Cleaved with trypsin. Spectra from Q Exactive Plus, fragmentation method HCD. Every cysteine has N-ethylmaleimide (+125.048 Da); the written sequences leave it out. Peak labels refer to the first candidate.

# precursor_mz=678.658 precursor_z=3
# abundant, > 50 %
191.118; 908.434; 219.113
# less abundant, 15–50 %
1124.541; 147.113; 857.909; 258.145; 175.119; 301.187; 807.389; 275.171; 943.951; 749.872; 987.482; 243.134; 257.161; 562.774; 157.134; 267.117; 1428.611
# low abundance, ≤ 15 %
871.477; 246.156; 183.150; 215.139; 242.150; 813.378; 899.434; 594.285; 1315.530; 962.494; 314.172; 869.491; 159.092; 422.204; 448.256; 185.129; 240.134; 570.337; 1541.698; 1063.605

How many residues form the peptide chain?
It has 16 residues.

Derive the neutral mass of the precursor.
The value is 2032.952 Da, the product of (m/z − 1.00728) and 3.

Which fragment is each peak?
147.11 is y1 +K, 275.17 is y2 +Q, 987.48 is y7, 1124.54 is y8 +H, 562.77 is y8++, 749.87 is y11++ +NFI, 807.39 is y12++ +D, 857.91 is y13++ +T, 908.43 is y14++ +T, 943.95 is y15++ +A, 219.11 is b2 +FA, 257.16 is y2-H2O, 258.15 is y2-NH3, 899.43 is y14-H2O++, 191.12 is a2, 215.14 is internal EI-CO, 242.15 is internal IQ, 243.13 is internal EI

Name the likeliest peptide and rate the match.
1. FATTDNFIHCEEIIQK 99%

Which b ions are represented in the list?
b2.

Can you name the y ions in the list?
y1, y2, y7, y8, y11, y12, y13, y14 and y15.

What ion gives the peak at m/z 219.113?
The peak at m/z 219.113 is b2: the first 2 residues (FA), charge 1+.

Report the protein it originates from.
Intermembrane lipid transfer protein Vps13 (Vps13, A1Z713), residues 3202 to 3217.